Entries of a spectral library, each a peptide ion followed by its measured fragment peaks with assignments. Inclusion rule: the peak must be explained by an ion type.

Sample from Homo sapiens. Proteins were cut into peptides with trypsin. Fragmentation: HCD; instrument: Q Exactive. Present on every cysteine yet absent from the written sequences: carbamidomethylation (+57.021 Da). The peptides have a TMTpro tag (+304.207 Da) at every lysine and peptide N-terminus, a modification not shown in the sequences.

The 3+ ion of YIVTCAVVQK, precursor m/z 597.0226
101.071 4 Q immonium
143.118 3 internal-AV-CO
171.113 2 internal-AV
183.113 3 internal-VT-H2O
201.123 2 internal-VT
204.080 4 internal-CA-CO
226.163 3 y1^2
228.134 2 internal-VQ
232.075 5 internal-CA
262.085 3 internal-TC
281.678 5 y2-NH3^2
290.192 2 y2^2
305.214 12 cleaved tag
331.143 3 internal-CAV
333.122 3 internal-TCA
440.283 6 a1
451.320 53 y1
468.277 44 b1
553.367 6 a2
561.369 6 y2-H2O
562.351 21 y2-NH3
579.378 37 y2
581.361 100 b2
652.435 3 a3
678.447 27 y3
680.430 54 b3
763.467 21 b4-H2O
777.514 4 y4
781.477 20 b4
913.513 3 a5
923.493 3 b5-H2O
941.509 10 b5
984.550 2 a6
1012.545 16 b6
1111.614 2 b7
How sure: high, 99%